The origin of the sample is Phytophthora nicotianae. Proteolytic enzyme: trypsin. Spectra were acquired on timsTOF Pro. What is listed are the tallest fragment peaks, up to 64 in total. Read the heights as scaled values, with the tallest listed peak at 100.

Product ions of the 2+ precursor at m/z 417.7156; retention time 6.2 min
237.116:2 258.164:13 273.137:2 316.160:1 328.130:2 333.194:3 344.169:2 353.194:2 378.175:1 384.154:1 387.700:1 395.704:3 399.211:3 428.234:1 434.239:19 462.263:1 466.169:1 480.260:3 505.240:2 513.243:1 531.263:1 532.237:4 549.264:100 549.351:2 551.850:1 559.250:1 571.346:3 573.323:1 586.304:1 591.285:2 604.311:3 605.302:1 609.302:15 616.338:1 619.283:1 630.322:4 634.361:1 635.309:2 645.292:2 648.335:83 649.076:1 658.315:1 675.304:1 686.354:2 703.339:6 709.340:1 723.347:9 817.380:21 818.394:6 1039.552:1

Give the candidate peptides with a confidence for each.
WVDTTGR, 0.90

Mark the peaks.
549.264	y5
648.335	y6
434.239	y4
258.164	a2
630.322	y6-H2O
532.237	y5-NH3
333.194	y3
316.160	y3-NH3